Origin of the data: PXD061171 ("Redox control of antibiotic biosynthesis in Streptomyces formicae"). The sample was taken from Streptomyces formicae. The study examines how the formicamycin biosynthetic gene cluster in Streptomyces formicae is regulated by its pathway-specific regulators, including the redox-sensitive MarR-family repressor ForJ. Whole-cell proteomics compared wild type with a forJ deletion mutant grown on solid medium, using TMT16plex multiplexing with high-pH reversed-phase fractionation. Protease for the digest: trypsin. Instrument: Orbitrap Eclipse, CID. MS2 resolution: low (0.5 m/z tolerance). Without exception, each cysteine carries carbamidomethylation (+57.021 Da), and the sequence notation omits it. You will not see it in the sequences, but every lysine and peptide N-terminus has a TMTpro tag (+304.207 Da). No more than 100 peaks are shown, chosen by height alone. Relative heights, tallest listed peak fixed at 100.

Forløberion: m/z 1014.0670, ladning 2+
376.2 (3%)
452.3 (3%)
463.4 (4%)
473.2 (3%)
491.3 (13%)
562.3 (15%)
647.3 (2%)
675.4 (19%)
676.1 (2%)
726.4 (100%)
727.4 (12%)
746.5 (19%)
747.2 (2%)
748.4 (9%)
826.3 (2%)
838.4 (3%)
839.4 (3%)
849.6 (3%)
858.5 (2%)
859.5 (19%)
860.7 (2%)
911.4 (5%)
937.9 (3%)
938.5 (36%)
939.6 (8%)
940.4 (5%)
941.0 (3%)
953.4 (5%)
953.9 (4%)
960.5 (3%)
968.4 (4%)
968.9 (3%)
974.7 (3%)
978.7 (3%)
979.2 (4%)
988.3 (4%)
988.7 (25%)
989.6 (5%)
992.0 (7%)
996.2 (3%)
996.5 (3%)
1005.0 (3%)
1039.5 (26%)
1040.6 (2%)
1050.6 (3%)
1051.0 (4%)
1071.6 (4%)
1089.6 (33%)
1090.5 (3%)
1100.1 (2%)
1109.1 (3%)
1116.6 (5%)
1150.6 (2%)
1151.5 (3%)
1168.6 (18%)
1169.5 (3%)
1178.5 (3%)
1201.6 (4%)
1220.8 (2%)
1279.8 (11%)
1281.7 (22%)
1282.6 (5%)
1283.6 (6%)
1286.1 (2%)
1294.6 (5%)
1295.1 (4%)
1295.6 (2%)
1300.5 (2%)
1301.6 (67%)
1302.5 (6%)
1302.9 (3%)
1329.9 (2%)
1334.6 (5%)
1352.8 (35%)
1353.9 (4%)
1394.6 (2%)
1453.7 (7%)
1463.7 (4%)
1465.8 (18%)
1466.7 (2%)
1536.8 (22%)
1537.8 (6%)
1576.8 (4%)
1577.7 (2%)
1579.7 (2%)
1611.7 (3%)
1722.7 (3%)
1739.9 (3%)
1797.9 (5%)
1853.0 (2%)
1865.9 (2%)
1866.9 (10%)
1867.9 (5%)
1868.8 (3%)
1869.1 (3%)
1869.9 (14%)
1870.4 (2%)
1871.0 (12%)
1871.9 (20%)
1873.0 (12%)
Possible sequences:
#1 WALALETPDGPVGGLAR - confident
Molecular formula: C86[13C]7H148N22[15N]2O26; Calculated monoisotopic mass: 2026.1172 Da; Intensity explained: 68%; Cleavages seen: 10 of 16; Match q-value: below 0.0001
Peak labels: 463.4 is a1, 473.2 is y5, 491.3 is b1, 562.3 is b2, 647.3 is a3, 675.4 is b3, 726.4 is y8, 727.4 is y8 M+1, 746.5 is b4, 859.5 is b5, 860.7 is b5 M+1, 938.5 is y10, 939.6 is y10 M+1, 960.5 is a6, 988.7 is b6, 989.6 is b6 M+1, 1039.5 is y11, 1040.6 is y11 M+1, 1071.6 is b7-H2O, 1089.6 is b7, 1090.5 is b7 M+1, 1150.6 is y12-H2O, 1151.5 is y12-NH3, 1168.6 is y12, 1169.5 is y12 M+1, 1281.7 is y13, 1282.6 is y13 M+1, 1283.6 is b9-H2O, 1301.6 is b9, 1302.5 is b9 M+1, 1334.6 is y14-H2O, 1352.8 is y14, 1353.9 is y14 M+1, 1465.8 is y15, 1466.7 is y15 M+1, 1536.8 is y16, 1537.8 is y16 M+1, 1853.0 is b16